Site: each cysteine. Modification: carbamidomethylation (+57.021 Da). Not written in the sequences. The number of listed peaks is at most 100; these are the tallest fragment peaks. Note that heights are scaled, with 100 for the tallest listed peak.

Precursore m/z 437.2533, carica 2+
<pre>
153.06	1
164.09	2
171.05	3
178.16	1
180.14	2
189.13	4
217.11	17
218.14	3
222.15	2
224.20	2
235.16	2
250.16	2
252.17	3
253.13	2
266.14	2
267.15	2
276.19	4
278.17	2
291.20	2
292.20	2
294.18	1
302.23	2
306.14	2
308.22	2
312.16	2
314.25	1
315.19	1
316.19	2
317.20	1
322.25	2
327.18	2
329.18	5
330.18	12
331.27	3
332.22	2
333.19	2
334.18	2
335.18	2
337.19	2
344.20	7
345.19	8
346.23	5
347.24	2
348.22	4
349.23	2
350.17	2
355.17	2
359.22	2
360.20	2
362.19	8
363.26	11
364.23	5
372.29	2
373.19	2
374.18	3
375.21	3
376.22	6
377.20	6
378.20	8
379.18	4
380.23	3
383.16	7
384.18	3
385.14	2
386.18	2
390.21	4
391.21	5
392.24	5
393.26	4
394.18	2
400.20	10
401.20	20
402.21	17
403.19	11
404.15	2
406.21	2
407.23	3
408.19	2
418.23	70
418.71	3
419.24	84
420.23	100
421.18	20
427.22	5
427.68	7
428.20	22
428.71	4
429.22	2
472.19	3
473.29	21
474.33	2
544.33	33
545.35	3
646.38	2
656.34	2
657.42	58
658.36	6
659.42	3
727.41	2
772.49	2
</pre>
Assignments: y7+ 657.42, y6+ 544.33, precursor-H2O++ 428.20, y5+ 473.29, b4+ 401.20, b2+ 217.11, b3+ 330.18, b4-H2O+ 383.16, y7+ iso1 658.36, a2+ 189.13, y6+ iso1 545.35, b5+ 472.19, y3+ 331.27, y2+ 218.14, b4-H2O+ iso1 384.18, a3+ 302.23, b7+ 656.34, b8+ 727.41, y5+ iso1 474.33
Shortlist:
1. TDLAAALAK, probability 99%
Modifications: none; Precursor error: -5.4 ppm; Backbone bonds with an ion: 7 of 8; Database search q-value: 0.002; Residues the ladder does not order: T1-D2

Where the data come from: The proteins were cleaved with trypsin. The fragment scans are low resolution (about ±0.5 m/z).